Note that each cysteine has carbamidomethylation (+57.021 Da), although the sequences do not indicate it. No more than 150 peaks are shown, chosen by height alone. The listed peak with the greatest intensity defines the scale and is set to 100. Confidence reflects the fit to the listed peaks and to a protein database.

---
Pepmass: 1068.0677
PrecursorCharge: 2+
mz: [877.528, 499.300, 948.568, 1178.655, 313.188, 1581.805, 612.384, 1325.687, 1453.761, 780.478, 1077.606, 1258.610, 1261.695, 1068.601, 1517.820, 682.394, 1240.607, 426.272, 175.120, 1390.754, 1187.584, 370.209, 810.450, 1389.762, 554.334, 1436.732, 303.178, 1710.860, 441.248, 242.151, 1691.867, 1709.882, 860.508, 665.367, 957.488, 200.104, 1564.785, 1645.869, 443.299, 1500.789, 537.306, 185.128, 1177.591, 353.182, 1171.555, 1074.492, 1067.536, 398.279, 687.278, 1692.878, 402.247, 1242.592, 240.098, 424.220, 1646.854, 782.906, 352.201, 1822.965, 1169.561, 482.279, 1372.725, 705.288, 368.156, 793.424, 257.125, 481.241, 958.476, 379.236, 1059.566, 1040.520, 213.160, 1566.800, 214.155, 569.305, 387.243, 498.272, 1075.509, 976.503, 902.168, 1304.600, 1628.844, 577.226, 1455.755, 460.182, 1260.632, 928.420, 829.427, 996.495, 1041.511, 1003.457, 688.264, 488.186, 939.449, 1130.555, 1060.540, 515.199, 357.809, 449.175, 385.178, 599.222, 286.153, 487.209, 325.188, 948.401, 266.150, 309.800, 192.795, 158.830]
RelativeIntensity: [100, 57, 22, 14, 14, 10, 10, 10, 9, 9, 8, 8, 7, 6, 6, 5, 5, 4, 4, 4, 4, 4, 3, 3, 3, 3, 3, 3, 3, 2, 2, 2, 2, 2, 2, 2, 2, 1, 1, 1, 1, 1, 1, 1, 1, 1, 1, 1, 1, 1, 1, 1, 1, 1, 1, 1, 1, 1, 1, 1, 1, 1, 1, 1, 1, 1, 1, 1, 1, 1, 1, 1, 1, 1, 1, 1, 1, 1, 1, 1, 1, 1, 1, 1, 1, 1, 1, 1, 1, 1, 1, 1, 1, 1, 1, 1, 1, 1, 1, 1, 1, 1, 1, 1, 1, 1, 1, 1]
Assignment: IAQLQQQM(+15.99)TEAPPALPVQR
Assignment confidence: 0.99
Mods: oxidation on M8 | Calculated monoisotopic mass: 2134.1205 Da | Error: +0.2 ppm | Cleavages seen: 16 of 18 | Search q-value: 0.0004 | Neutral mass: 2134.121 Da
Peak annotations: 175.120 y1, 303.178 y2, 402.247 y3, 499.300 y4, 612.384 y5, 780.478 y7, 877.528 y8, 948.568 y9, 1077.606 y10, 1178.655 y11, 1325.687 y12, 1453.761 y13, 1581.805 y14, 1709.882 y15, 1822.965 y16, 185.128 b2, 313.188 b3, 426.272 b4, 554.334 b5, 682.394 b6, 810.450 b7, 957.488 b8, 1187.584 b10, 1258.610 b11, 286.153 y2-NH3, 482.279 y4-NH3, 860.508 y8-NH3, 1261.695 y12-CH4SO, 1389.762 y13-CH4SO, 1436.732 y13-NH3, 1517.820 y14-CH4SO, 1564.785 y14-NH3, 782.906 y14-NH3(2+), 1645.869 y15-CH4SO, 1691.867 y15-H2O, 537.306 b5-NH3, 665.367 b6-NH3, 793.424 b7-NH3, 1040.520 b9-H2O, 1169.561 b10-H2O, 1240.607 b11-H2O, 398.279 a4, 1059.566 p-NH3(2+), 200.104 internal AQ, 214.155 internal QL-CO, 242.151 internal QL, 257.125 internal QQ, 266.150 internal APP, 325.188 internal PVQ, 370.209 internal QLQ, 379.236 internal PPAL, 441.248 internal AQLQ, 449.175 internal M(+15.99)TEA, 498.272 internal QLQQ, 1390.754 y13-CH4SO M+1, 1692.878 y15-H2O M+1

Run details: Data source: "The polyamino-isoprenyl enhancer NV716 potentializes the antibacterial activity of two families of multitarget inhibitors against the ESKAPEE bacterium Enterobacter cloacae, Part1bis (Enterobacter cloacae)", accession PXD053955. Taxon: Enterobacter cloacae. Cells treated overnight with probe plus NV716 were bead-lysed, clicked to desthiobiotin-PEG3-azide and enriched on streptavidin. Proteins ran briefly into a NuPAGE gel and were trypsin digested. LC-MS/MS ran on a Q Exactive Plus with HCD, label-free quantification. Sample conditions: strain: ATCC 23355; material: cell lysate; extract: streptavidin enrichment of click-labelled proteins. The digesting enzyme was trypsin. Instrument used: Q Exactive Plus. Fragment m/z values are singly charged equivalents where a charge could be assigned, and as recorded otherwise.